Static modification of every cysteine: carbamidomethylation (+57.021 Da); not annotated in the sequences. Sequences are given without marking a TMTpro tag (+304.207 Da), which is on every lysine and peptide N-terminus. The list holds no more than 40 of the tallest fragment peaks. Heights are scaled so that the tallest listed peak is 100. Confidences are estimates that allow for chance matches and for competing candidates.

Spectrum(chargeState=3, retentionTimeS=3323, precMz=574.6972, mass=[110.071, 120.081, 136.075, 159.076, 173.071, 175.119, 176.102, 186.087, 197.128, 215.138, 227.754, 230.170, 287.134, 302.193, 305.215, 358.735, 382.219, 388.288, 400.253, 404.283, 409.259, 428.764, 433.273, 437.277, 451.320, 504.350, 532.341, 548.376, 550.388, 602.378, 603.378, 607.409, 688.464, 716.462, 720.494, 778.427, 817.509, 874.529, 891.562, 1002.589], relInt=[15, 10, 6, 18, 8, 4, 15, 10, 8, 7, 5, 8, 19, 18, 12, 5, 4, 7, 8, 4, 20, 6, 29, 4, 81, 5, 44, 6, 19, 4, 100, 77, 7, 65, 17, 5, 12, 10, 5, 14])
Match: QVAITGQLGVK
Reliability: secure
Alternatives: none found
Modified residues: only the fixed ones; Molecular formula: C65[13C]14H138N16[15N]4O21; Calculated monoisotopic mass: 1721.0697 Da; Error: +0.1 ppm; Explained intensity: 77%; Measured neutral mass: 1721.070 Da; Residues the ladder does not order: none
Peak labels:
159.076	TG internal
186.087	GQ internal
197.128	IT-H2O internal
215.138	IT internal
287.134	TGQ internal
305.215	whole tag
433.273	b1
451.320	y1
504.350	a2
532.341	b2
550.388	y2
603.378	b3
607.409	y3
688.464	a4
716.462	b4
720.494	y4
817.509	b5
874.529	b6
1002.589	b7

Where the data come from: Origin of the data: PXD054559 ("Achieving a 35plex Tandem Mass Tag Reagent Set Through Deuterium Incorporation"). Taxonomy: Homo sapiens. The sample: material: cells. Digestion of the proteins employed trypsin. The fragments were produced by HCD.